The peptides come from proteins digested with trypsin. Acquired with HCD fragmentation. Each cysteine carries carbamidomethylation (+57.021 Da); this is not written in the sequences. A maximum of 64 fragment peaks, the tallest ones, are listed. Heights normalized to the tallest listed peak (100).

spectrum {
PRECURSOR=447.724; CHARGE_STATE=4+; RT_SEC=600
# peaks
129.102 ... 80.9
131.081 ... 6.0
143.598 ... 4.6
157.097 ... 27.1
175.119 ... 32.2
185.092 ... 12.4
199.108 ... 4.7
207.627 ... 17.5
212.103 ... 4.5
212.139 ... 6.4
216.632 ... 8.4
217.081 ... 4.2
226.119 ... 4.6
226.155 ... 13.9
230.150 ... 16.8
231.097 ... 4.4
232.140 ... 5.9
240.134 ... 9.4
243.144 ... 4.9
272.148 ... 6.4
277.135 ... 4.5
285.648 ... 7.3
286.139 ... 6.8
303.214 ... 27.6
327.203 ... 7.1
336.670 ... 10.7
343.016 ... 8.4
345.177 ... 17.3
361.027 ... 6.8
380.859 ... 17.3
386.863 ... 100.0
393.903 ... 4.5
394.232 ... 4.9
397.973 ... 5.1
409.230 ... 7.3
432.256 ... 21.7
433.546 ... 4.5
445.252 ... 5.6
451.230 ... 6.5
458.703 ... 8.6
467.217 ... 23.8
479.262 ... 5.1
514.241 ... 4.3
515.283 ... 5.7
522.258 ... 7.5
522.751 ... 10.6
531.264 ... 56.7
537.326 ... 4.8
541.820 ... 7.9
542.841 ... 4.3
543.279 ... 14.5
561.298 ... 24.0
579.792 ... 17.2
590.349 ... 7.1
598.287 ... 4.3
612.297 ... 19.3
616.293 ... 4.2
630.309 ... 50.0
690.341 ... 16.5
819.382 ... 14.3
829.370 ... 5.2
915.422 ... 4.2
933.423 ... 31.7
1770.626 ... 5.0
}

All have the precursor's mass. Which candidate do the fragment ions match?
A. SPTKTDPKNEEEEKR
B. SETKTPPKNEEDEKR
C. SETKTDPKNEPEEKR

Candidate A. Tally of matched b and y ions: 16 for A, 5 for B and 7 for C.

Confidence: confident
Ion assignments: y2-NH3^2 143.598, a2 157.097, y1 175.119, b2 185.092, b4-NH3^2 199.108, y3-H2O^2 207.627, int. TK-H2O 212.139, y3^2 216.632, int. TD 217.081, int. PK 226.155, int. TK 230.150, int. KN 243.144, y4-H2O^2 272.148, b3 286.139, y2 303.214, int. PTK 327.203, y5-H2O^2 336.670, int. KTD 345.177, y9^3 386.863, y3 432.256, y7-NH3^2 458.703, y7^2 467.217, b5 515.283, y8-H2O^2 522.258, y8-NH3^2 522.751, y8^2 531.264, int. PTKTD 543.279, y4 561.298, y9^2 579.792, int. PKNEE 598.287, b6-H2O 612.297, b6 630.309, y5 690.341, y6 819.382, y7-H2O 915.422, y7 933.423